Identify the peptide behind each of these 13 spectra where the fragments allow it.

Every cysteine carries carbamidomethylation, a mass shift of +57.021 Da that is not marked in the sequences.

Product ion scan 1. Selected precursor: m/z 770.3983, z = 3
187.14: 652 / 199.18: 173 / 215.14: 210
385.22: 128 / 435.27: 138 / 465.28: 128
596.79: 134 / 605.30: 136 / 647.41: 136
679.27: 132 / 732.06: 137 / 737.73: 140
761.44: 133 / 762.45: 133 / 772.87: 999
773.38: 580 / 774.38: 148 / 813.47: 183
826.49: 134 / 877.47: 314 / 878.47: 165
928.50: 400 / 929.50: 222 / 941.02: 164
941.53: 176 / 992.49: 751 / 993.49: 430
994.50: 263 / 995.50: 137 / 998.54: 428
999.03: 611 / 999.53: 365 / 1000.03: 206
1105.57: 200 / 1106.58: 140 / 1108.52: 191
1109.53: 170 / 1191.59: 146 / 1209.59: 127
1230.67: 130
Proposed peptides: unidentified

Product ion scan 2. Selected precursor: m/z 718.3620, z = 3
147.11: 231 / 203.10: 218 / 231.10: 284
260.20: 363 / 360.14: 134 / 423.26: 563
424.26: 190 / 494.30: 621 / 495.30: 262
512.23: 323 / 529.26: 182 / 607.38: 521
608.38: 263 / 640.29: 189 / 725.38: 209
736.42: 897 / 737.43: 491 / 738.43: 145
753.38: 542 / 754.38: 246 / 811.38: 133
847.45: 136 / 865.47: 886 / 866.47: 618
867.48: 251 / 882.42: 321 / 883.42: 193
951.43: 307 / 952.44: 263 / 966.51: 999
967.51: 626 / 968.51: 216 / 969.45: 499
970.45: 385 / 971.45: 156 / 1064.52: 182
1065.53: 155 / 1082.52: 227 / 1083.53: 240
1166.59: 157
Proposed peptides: no confident match

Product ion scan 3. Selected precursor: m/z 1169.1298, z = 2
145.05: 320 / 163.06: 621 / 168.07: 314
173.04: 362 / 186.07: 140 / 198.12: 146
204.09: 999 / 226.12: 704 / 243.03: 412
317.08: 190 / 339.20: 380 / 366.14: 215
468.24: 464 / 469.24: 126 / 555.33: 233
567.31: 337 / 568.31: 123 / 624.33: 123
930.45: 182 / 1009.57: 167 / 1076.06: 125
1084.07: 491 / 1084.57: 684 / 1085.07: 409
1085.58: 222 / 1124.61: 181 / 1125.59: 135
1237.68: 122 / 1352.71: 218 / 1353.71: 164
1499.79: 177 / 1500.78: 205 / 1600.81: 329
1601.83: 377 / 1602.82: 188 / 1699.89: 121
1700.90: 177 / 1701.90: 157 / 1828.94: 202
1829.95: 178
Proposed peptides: no reliable match

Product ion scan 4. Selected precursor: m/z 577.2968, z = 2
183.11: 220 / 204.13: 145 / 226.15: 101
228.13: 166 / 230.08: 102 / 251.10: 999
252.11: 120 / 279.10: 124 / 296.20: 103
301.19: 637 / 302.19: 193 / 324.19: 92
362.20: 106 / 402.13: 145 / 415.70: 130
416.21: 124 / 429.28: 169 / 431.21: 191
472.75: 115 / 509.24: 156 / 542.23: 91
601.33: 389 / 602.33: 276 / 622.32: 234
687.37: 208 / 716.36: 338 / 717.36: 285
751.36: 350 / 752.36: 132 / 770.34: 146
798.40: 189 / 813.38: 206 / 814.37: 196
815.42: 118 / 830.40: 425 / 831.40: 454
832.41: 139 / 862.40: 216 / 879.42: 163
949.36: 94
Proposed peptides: no reliable match

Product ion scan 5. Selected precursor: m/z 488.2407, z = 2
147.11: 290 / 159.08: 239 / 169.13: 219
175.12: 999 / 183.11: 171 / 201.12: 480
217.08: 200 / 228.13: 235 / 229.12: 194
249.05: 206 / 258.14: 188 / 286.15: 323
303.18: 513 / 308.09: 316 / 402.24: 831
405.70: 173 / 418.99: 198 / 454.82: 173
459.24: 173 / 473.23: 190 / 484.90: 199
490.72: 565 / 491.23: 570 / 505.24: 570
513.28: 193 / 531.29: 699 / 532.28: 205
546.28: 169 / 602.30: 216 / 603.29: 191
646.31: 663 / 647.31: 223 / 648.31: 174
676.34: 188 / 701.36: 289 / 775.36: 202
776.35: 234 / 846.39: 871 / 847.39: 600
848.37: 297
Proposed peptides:
1. AQ[+0.9840]EDEVKR, 0.99
Ion assignments: 175.12 is y1+, 183.11 is b2-H2O+, 201.12 is b2+, 286.15 is y2-NH3+, 303.18 is y2+, 402.24 is y3+, 513.28 is y4-H2O+, 531.29 is y4+, 532.28 is y4+ isotope, 646.31 is y5+, 647.31 is y5+ isotope, 775.36 is y6+

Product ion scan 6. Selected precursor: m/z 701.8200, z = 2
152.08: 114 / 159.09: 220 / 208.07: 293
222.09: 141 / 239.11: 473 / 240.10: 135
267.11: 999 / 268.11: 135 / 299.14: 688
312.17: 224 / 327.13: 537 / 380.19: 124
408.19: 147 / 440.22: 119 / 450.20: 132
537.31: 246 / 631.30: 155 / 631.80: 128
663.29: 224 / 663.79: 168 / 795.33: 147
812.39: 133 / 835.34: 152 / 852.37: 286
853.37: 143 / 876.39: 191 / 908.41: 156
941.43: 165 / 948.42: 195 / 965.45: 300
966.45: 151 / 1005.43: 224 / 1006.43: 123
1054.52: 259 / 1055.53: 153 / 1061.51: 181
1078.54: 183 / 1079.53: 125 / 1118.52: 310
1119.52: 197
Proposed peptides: none found

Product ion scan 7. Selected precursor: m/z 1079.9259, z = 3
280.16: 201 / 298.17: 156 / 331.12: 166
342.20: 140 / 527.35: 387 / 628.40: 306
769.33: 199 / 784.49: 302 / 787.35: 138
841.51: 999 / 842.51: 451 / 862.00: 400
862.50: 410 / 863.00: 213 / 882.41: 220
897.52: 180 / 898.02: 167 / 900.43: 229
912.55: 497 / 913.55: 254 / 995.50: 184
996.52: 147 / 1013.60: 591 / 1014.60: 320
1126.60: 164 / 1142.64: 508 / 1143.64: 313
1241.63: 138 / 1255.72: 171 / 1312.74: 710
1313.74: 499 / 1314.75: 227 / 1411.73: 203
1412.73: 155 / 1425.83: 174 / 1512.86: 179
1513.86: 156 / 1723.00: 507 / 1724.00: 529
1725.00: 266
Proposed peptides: no reliable match

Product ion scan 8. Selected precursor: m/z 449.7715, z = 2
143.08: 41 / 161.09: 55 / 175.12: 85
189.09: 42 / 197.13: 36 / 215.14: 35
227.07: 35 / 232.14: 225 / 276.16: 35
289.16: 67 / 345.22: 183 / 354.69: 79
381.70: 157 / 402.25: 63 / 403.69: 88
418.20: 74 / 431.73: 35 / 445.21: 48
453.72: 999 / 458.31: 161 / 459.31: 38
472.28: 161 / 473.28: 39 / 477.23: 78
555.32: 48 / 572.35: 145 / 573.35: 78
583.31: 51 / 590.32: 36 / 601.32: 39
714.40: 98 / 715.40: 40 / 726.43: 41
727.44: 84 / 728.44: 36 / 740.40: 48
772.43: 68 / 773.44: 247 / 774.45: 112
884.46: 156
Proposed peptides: not identified

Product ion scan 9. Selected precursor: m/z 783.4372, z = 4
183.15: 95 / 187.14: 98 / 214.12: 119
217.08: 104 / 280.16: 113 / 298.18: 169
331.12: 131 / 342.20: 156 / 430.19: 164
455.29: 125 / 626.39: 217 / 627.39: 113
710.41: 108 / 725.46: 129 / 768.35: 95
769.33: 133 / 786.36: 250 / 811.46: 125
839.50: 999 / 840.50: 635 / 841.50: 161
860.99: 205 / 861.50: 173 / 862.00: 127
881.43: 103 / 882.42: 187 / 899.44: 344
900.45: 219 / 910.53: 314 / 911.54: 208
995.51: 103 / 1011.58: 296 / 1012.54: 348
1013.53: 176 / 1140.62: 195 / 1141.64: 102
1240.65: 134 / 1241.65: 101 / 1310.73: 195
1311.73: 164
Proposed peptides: none found

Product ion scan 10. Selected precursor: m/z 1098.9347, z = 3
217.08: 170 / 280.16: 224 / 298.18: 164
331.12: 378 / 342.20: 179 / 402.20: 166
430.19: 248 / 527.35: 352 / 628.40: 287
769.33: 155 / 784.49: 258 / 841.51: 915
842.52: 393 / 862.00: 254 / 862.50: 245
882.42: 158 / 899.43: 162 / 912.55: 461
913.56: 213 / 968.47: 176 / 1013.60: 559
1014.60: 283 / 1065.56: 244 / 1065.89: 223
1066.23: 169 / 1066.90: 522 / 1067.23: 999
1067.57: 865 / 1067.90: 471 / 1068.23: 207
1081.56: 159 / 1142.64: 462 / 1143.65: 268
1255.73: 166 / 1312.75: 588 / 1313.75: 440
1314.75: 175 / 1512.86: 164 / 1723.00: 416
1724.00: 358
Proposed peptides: unidentified

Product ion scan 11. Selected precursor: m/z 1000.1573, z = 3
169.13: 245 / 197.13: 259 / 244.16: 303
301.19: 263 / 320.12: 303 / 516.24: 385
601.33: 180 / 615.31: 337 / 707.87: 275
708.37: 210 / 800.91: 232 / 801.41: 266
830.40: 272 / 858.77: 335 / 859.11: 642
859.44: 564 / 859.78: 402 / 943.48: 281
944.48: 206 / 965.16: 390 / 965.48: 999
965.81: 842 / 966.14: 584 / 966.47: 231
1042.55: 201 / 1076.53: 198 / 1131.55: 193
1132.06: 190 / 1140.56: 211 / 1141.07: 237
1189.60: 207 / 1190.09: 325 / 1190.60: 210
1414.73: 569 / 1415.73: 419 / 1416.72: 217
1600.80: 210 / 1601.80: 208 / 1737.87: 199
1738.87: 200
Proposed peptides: unassigned

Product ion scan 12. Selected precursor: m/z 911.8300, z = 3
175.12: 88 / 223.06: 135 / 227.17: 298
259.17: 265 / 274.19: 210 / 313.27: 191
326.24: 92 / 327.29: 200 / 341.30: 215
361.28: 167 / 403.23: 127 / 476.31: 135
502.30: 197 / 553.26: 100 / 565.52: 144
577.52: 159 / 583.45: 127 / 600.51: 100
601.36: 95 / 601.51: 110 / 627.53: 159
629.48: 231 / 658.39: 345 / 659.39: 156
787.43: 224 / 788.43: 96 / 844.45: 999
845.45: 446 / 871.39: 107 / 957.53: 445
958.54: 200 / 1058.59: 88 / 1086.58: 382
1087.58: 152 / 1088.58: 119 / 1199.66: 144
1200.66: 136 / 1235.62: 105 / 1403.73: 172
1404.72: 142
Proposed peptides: unidentified

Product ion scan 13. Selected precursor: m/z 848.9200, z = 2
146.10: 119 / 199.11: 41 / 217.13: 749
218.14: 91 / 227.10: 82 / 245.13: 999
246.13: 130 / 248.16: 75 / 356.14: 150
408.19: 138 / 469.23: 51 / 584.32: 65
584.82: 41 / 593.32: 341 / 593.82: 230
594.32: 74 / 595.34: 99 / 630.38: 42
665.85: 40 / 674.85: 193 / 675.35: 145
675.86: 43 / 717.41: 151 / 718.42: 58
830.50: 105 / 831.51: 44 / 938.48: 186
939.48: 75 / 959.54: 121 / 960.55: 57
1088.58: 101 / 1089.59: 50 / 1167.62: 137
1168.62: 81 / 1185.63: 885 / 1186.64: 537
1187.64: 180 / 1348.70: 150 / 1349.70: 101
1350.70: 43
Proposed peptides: no confident match

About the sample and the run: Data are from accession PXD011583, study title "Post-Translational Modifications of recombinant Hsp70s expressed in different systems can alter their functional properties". The study examines post-translational modifications (phosphorylation, ubiquitination, acetylation) of recombinant Hsp70 proteins produced in different expression systems, and whether these modifications alter their functional properties. Purified proteins were separated by SDS-PAGE and gel sections were analysed by LC-MS/MS with an inclusion list of predicted modified peptides. SDS-PAGE gel sections (150–38 kDa) reduced with TCEP, alkylated with iodoacetamide, trypsin digested; C8 trap and C18AQ nano column, 90 min gradient; Q Exactive HCD data-dependent MS/MS with inclusion list of predicted PTM peptides. Spectra were acquired on Q Exactive. The fragment scans are low resolution (about ±0.5 m/z).